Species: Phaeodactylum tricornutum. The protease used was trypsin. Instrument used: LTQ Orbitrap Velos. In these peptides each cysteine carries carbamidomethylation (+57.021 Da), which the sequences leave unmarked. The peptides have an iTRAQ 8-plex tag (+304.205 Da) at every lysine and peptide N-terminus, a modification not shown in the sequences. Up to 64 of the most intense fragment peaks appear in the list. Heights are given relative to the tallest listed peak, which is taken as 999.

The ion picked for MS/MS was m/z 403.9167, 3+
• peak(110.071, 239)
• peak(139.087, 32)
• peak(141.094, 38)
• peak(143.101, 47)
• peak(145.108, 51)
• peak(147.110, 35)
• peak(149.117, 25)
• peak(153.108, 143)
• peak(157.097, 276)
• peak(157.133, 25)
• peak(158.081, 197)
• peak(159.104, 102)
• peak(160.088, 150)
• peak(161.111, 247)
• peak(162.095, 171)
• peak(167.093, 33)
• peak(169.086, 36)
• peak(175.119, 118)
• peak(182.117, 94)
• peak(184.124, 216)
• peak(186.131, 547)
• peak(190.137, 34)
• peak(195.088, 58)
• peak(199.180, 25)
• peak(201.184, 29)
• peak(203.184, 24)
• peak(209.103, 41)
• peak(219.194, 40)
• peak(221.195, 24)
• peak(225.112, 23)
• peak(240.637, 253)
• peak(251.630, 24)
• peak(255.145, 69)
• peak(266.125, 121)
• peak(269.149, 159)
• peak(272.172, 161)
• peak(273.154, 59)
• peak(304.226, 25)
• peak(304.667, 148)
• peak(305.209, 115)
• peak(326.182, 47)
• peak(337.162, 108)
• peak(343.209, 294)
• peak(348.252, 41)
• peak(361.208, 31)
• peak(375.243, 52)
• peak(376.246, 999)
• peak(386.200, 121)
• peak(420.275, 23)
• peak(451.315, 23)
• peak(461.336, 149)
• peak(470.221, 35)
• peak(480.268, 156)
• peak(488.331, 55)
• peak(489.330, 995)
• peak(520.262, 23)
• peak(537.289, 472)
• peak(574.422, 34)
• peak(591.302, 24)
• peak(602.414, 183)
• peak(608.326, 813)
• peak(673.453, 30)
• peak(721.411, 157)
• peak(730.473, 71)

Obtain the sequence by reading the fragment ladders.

The precursor, m/z 403.9167 with charge state 3+, has neutral mass 1208.728 Da.

y series, read from the C-terminus, beginning at water plus a proton (19.018):
y1 175.119: +156.101 = R
y2 272.172: +97.053 = P
y3 343.209: +71.037 = A
y4 480.268: +137.059 = H
y5 537.289: +57.021 = G
y6 608.326: +71.037 = A
y7 721.411: +113.085 = L/I
Between the last y ion and the whole peptide (MH+): 488.32 = perhaps A + L/I, after taking off the terminal +304.21 (order unknown)

b ladder from the N-terminus, baseline proton = 1.007:
b1 376.246: +375.239 = A with the terminal +304.21
b2 489.330: +113.084 = L/I
b3 602.414: +113.084 = L/I
b4 673.453: +71.039 = A
b5 730.473: +57.020 = G

Result: ALIAGHAPR, 1208.730 Da (calculated). Note that the steps do not separate L from I.

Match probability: 99%
Peaks accounted for: immonium H 110.071 | internal GH-28 167.093 | y1 175.119 | internal GH 195.088 | internal HA 209.103 | y4^2 240.637 | y2-17 255.145 | internal AGH 266.125 | y5^2 269.149 | y2 272.172 | y6^2 304.667 | y3-17 326.182 | internal AGHA 337.162 | y3 343.209 | a1 348.252 | y7^2 361.208 | b1 376.246 | a2 461.336 | y4 480.268 | b2 489.330 | y5-17 520.262 | y5 537.289 | a3 574.422 | y6-17 591.302 | b3 602.414 | y6 608.326 | b4 673.453 | y7 721.411 | b5 730.473